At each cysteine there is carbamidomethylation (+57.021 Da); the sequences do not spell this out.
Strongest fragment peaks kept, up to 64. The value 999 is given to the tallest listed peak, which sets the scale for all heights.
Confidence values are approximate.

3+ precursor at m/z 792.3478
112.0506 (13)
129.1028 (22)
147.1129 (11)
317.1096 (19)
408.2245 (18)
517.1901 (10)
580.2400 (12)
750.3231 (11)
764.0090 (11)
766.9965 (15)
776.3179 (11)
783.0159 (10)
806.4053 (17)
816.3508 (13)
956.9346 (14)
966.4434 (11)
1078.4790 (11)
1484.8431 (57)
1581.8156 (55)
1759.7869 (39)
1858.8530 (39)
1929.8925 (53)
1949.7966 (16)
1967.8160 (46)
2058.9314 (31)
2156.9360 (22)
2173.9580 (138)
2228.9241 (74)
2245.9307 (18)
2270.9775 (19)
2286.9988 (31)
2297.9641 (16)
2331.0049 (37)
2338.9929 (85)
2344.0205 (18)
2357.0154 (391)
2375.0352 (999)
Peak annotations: p 2375.0352, y19 2173.9580, b20 2228.9241, y17 1929.8925, b18 1967.8160, y15 1759.7869, y16 1858.8530, y18 2058.9314, y19-NH3 2156.9360, y1-H2O 129.1028, b3 317.1096, y20-NH3 2270.9775, y3 408.2245, y7 806.4053, b18-H2O 1949.7966, y17-NH3 2+ 956.9346, y14 2+ 816.3508, b14-H2O 2+ 776.3179, y19-H2O 2+ 1078.4790, y1 147.1129, b5 517.1901
Leading candidate: SNDEAVKELTENNSPVSDFNK + a calcium ion in place of two protons (+37.947 Da) (site open)
Reliability: weak, 40%
Not ruled out: anything else (weak, 60%)
Neutral mass: 2374.022 Da

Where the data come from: The biological source of the sample is Exaiptasia diaphana. Digest: trypsin. Note that fragments of known charge are reported as if singly charged.